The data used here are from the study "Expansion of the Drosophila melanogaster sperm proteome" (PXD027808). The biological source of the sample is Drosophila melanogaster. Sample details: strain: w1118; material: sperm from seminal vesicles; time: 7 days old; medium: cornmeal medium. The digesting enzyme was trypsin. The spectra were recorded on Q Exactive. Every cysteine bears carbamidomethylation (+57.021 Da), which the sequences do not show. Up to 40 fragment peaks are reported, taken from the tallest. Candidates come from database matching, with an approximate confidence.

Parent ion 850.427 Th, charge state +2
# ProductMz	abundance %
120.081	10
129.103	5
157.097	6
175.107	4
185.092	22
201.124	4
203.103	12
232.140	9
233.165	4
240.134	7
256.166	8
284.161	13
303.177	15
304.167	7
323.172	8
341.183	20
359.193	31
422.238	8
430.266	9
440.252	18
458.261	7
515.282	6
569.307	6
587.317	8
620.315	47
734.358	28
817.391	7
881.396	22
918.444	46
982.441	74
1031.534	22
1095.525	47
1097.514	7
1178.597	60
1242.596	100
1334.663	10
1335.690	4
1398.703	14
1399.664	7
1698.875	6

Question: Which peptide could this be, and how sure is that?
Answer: TTVGVFITM(ox)NPGYAGR - firm

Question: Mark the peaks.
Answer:
232.140 → y2
303.177 → y3
620.315 → y6
734.358 → y7
881.396 → y8
982.441 → y9
1095.525 → y10
1242.596 → y11
203.103 → b2
359.193 → b4
458.261 → b5
817.391 → y8-CH4SO
918.444 → y9-CH4SO
1031.534 → y10-CH4SO
1178.597 → y11-CH4SO
185.092 → b2-H2O
284.161 → b3-H2O
341.183 → b4-H2O
440.252 → b5-H2O
587.317 → b6-H2O
175.107 → a2
430.266 → a5
129.103 → internal VG-CO
157.097 → internal VG
201.124 → internal TV
256.166 → internal VGV
304.167 → internal GVF
120.081 → imm. F

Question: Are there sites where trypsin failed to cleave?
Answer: It has none.

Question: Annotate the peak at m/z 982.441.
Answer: The peak at m/z 982.441 belongs to y9, i.e. the last 9 residues (TMNPGYAGR), charge 1+.

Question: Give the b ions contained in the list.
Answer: b2, b4 and b5.